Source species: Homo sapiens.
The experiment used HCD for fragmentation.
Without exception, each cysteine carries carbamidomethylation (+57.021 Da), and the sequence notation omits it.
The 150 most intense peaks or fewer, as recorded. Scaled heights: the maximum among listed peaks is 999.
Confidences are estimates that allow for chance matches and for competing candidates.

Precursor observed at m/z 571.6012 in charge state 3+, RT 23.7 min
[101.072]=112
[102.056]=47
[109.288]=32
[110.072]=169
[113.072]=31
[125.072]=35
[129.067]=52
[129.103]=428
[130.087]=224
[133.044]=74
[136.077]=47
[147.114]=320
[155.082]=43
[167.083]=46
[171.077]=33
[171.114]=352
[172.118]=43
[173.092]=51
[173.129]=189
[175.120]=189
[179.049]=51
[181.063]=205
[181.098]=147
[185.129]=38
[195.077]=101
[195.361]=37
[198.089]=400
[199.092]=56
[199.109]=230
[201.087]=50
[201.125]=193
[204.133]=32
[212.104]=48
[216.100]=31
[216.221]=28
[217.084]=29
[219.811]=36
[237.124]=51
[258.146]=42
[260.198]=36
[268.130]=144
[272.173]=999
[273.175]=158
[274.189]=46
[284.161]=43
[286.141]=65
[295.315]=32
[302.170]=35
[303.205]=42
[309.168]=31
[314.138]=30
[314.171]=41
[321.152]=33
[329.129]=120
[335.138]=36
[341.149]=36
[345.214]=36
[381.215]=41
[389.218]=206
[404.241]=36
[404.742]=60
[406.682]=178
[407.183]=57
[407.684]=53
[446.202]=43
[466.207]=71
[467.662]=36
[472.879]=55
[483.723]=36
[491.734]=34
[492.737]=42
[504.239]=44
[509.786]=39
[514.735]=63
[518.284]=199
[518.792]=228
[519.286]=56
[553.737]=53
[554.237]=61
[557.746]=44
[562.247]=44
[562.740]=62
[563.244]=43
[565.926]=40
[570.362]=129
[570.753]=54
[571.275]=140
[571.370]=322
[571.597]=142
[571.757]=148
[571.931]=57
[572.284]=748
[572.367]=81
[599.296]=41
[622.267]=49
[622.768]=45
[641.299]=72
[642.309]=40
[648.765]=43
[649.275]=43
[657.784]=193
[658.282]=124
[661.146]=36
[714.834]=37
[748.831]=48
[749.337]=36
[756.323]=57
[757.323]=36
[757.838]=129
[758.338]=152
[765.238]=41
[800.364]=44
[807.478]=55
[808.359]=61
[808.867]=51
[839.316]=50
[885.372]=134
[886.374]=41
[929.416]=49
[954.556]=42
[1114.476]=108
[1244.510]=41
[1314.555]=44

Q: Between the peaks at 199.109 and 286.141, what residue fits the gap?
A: A gap of 87.032 fits serine (S), residue mass 87.032.

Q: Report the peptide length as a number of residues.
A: 16 residues.

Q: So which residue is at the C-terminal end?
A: Residue: lysine (K).

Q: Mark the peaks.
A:
- y1, 147.114
- y4, 389.218
- y5, 504.239
- y6, 641.299
- y6 2+, 321.152
- y7, 756.323
- y8, 885.372
- y10, 1114.476
- y10 2+, 557.746
- y11 2+, 622.267
- y12, 1314.555
- y12 2+, 657.784
- y14 2+, 757.838
- y15 2+, 808.359
- b2, 199.109
- b3, 286.141
- b6, 599.296
- y1-H2O, 129.103
- y1-NH3, 130.087
- y12-H2O 2+, 648.765
- y14-H2O 2+, 748.831
- b2-H2O, 181.098
- b3-H2O, 268.130
- b4-H2O, 381.215
- a2, 171.114
- a3, 258.146
- precursor-NH3 3+, 565.926
- precursor 3+, 571.597
- int TSL-H2O, 284.161
- int TSL, 302.170
- int LAE, 314.171
- imm Q, 101.072
- imm E, 102.056
- imm H, 110.072
- a2 isotope, 172.118
- precursor 3+ isotope, 571.931
- y11 2+ isotope, 622.768
- y12 2+ isotope, 658.282
- y14-H2O 2+ isotope, 749.337
- y7 isotope, 757.323
- y14 2+ isotope, 758.338
- y15 2+ isotope, 808.867
- y8 isotope, 886.374

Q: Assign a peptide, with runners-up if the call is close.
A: PTSLAETQEDHN[+0.9840]GGQK
How sure: 98%
Could also be: none found

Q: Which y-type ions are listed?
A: y1, y4, y5, y6, y7, y8, y10, y11, y12, y14 and y15.

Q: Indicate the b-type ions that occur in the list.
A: b2, b3 and b6.

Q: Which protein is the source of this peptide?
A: Integrin beta-2 (ITGB2, P05107), residues 81 to 96.